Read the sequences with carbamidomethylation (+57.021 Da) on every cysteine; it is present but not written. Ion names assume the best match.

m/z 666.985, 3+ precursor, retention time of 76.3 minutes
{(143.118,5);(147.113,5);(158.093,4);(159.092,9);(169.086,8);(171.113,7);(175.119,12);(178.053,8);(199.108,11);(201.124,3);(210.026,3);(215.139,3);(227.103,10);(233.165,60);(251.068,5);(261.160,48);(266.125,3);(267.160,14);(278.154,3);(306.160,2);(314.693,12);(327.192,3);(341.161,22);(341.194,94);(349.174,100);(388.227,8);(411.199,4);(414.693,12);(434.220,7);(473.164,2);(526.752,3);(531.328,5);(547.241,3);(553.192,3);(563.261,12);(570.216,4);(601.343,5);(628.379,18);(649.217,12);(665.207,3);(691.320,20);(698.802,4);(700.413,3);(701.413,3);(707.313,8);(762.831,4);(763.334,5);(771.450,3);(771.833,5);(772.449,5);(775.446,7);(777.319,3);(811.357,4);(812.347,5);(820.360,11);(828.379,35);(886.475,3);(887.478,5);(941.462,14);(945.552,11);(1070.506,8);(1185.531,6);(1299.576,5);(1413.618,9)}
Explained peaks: 158.093 is y1-NH3+, 175.119 is y1+, 199.108 is internal PE-CO, 227.103 is internal PE, 233.165 is a2+, 261.160 is b2+, 266.125 is internal HQ, 306.160 is y2+, 414.693 is y6++, 434.220 is y3+, 473.164 is internal ENND, 526.752 is y8-H2O++, 547.241 is y13+++, 563.261 is y4+, 570.216 is internal PENND, 691.320 is y5+, 698.802 is y11-NH3++, 707.313 is y11++, 762.831 is y12-H2O++, 763.334 is y12-H2O++ 13C, 771.833 is y12++, 811.357 is y6-NH3+, 820.360 is y13++, 828.379 is y6+, 941.462 is y7+, 1070.506 is y8+, 1185.531 is y9+, 1299.576 is y10+, 1413.618 is y11+
Best hit: FLVPENNDEIHQEQMR
Match confidence: 0.99
Modifications: none; Molecular formula: C85H131N25O29S; Monoisotopic mass: 1997.9265 Da; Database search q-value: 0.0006

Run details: For digestion, trypsin was used. Acquisition: HCD on Q Exactive.